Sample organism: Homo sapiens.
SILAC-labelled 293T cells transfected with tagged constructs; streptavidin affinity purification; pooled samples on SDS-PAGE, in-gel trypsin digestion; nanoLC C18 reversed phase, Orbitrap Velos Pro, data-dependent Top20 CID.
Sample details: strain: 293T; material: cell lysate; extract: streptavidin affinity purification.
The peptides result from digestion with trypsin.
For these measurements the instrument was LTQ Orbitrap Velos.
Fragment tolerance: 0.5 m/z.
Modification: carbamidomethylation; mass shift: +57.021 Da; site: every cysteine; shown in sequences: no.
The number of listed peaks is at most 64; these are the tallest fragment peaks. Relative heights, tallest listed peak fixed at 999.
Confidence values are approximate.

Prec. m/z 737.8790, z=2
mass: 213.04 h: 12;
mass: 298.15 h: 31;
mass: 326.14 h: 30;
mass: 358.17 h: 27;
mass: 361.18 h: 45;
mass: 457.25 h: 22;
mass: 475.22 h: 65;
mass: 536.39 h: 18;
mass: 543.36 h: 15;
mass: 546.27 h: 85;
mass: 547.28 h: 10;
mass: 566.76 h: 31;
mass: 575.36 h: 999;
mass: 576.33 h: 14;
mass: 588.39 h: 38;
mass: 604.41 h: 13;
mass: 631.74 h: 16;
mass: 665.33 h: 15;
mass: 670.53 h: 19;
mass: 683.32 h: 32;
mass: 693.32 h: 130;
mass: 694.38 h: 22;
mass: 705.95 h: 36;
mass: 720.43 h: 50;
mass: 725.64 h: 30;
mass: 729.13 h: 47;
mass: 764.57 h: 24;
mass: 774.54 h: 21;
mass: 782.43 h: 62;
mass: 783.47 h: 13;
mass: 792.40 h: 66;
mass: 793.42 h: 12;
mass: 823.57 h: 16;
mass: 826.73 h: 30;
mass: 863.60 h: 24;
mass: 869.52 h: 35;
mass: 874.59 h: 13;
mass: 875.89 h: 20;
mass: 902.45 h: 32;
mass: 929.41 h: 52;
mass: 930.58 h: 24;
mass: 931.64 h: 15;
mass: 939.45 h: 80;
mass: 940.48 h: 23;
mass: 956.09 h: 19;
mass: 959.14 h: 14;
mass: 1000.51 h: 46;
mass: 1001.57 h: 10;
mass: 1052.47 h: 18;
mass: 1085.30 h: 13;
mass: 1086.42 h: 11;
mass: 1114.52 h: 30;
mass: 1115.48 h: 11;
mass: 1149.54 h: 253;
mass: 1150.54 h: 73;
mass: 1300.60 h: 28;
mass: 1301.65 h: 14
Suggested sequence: [+26.0157]-EGLPLM[+15.9949]VFANWR - probable
Modifications: an acetaldehyde adduct on the N-terminus and oxidation on M6 | Calculated mass: 1473.7439 Da | Mass error: -0.3 ppm | Cleavages seen: 9 of 11 | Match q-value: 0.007 | From protein: Acetyl-CoA carboxylase 1 (ACACA, Q13085) | Observed mass: 1473.743 Da | Order not fixed by the main ion series: E1-G2, P4-L5
Peak labels: 361.18 y2, 475.22 y3, 546.27 y4, 693.32 y5, 792.40 y6, 939.45 y7, 1149.54 y9, 575.36 y9^2, 213.04 b2, 326.14 b3, 683.32 b6, 782.43 b7, 929.41 b8, 1000.51 b9, 1114.52 b10, 1300.60 b11, 457.25 y3-H2O, 665.33 b6-H2O, 298.15 a3, 547.28 y4+i, 694.38 y5+i, 783.47 b7+i, 793.42 y6+i, 930.58 b8+i, 940.48 y7+i, 1001.57 b9+i, 1115.48 b10+i, 1150.54 y9+i